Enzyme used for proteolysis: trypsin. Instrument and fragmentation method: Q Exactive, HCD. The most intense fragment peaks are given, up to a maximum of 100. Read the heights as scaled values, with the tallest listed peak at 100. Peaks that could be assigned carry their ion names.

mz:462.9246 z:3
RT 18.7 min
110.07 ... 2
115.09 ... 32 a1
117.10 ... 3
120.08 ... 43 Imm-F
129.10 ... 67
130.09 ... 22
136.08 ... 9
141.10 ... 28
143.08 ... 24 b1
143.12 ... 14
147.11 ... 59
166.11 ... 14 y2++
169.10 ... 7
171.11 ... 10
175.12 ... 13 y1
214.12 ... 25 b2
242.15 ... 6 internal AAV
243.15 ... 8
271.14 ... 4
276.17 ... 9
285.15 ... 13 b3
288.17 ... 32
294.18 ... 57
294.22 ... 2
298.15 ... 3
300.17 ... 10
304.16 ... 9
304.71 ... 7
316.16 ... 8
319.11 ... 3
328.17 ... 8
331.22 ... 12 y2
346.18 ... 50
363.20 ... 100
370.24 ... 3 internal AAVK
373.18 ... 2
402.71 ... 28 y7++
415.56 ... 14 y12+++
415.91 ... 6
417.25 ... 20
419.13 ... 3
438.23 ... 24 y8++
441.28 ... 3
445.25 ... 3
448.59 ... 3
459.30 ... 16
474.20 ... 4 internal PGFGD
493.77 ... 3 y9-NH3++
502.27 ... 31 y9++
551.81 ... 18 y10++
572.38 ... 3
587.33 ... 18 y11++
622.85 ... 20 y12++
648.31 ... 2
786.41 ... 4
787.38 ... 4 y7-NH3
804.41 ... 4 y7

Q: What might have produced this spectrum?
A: (+43.01)-VAAVKAPGFGDRR [85%]